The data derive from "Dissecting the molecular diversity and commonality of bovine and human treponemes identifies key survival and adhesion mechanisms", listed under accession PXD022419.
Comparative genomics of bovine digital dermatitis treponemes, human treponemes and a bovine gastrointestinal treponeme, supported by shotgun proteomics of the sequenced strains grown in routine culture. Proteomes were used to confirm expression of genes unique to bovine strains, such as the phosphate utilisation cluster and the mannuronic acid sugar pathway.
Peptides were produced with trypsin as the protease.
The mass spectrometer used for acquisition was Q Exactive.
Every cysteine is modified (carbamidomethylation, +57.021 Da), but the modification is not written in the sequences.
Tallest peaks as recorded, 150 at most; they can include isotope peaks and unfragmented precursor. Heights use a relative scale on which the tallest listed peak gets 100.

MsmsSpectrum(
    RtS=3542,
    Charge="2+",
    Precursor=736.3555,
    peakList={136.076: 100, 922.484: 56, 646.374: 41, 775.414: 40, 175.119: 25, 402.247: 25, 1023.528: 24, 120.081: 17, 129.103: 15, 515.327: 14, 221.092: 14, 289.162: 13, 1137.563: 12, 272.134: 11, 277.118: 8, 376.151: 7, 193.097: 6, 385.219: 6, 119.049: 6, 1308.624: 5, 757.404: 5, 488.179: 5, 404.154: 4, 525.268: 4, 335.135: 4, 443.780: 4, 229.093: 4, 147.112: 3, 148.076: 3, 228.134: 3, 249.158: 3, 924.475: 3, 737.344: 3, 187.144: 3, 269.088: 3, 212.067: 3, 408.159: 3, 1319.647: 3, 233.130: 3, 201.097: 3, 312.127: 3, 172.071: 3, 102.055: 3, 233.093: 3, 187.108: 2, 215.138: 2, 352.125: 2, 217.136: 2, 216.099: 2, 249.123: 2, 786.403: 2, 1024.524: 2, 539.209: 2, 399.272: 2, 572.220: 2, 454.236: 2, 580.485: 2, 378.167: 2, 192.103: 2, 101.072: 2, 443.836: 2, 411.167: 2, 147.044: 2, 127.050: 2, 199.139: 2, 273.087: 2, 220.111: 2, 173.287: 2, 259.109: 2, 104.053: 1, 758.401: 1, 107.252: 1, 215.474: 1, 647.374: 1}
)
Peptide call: YGNNTFEMILNR [0.99]
Molecular formula: C64H98N18O20S | Monoisotopic mass: 1470.6925 Da | Share of listed intensity explained: 79% | Protein: Glutaminase (glsA, A0AAE6IWG0) | Position in protein: 129-140 | Neutral mass: 1470.696 Da
Fragment ions: 175.12 = y(1), 289.16 = y(2), 402.25 = y(3), 515.33 = y(4), 646.37 = y(5), 775.41 = y(6), 922.48 = y(7), 1023.53 = y(8), 1137.56 = y(9), 1308.62 = y(11), 221.09 = b(2), 335.14 = b(3), 272.13 = y(2)-17, 385.22 = y(3)-17, 757.40 = y(6)-18, 193.10 = a(2), 172.07 = int GN, 201.10 = int NN-28, 216.10 = int NT, 228.13 = int LN, 229.09 = int NN, 249.12 = int TF, 259.11 = int FE-18, 277.12 = int FE, 378.17 = int TFE, 408.16 = int FEM, 102.06 = immonium E, 104.05 = immonium M, 120.08 = immonium F, 136.08 = immonium Y, 647.37 = y(5) M+1, 758.40 = y(6)-18 M+1, 1024.52 = y(8) M+1